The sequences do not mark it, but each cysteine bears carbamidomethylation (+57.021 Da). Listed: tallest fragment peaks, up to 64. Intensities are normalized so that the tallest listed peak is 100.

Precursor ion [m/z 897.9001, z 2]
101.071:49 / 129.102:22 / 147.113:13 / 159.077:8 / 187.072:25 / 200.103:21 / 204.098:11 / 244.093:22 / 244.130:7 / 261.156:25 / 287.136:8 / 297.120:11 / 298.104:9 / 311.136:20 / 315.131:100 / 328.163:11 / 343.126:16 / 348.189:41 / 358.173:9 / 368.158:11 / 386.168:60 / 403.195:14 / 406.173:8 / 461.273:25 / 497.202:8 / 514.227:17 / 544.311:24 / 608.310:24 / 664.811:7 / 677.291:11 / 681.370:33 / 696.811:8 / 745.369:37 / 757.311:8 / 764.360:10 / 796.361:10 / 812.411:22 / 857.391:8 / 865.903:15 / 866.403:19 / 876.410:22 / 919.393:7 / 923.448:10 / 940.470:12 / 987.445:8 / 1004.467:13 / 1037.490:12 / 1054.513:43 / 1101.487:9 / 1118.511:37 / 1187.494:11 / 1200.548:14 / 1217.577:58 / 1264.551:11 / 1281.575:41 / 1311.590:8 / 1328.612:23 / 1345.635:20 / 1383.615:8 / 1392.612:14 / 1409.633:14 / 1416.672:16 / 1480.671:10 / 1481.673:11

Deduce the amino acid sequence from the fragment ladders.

For the precursor at m/z 897.9001 in charge state 2+, the neutral mass is 1793.786 Da.

y series, reading in from the C-terminus, initial value water plus a proton (19.018):
y1 147.113: +128.095 = K
y2 261.156: +114.043 = N
y3 348.189: +87.033 = S
y4 461.273: +113.084 = L/I
y5 608.310: +147.037 = M(+15.99)
y6 745.369: +137.059 = H
y7 876.410: +131.041 = M
y8 1004.467: +128.057 = Q
y9 1118.511: +114.044 = N
y10 1281.575: +163.064 = Y
y11 1409.633: +128.058 = Q
y12 1480.671: +71.038 = A
End of the y ladder to MH+: 314.12 = a gap that could be Q + W

b ions in order from the N-terminus, measured from a proton (1.007):
b 187.072: +186.065 = a gap that could be W, or A + D, or E + G
b 315.131: +128.059 = Q
b 386.168: +71.037 = A
b 514.227: +128.059 = Q
b 677.291: +163.064 = Y
b 919.393: +242.102 = a gap that could be N + Q
b 1187.494: +268.101 = a gap that could be H + M

The steps fix (186.065 Da)QAQYNQMHM[Oxidation]LSNK, where a mass stands for residues that they leave open. Any L could be I.

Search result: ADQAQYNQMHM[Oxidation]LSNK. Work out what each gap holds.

186.065 Da is AD, whose residues add up to 186.064.
Calculated mass 1793.783 Da; observed 1793.786 Da.

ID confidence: 0.99
Ions assigned: {"147.113": "y1", "261.156": "y2", "348.189": "y3", "461.273": "y4", "608.310": "y5", "745.369": "y6", "876.410": "y7", "1004.467": "y8", "1118.511": "y9", "1281.575": "y10", "1409.633": "y11", "1480.671": "y12", "187.072": "b2", "315.131": "b3", "386.168": "b4", "514.227": "b5", "677.291": "b6", "919.393": "b8", "1187.494": "b10", "129.102": "y1-H2O", "244.130": "y2-NH3", "544.311": "y5-CH4SO", "681.370": "y6-CH4SO", "812.411": "y7-CH4SO", "940.470": "y8-CH4SO", "987.445": "y8-NH3", "1054.513": "y9-CH4SO", "1101.487": "y9-NH3", "1217.577": "y10-CH4SO", "1264.551": "y10-NH3", "1345.635": "y11-CH4SO", "1392.612": "y11-NH3", "696.811": "y11-NH3++", "1416.672": "y12-CH4SO", "796.361": "y13-NH3++", "297.120": "b3-H2O", "298.104": "b3-NH3", "368.158": "b4-H2O", "497.202": "b5-NH3", "1383.615": "b12-CH4SO", "159.077": "a2", "287.136": "a3", "358.173": "a4", "865.903": "p-CH4SO++", "200.103": "int(QA)", "244.093": "int(DQ)", "328.163": "int(QAQ)", "406.173": "int(QYN)", "101.071": "Q immonium", "866.403": "p-CH4SO++ isotope", "1481.673": "y12 isotope"}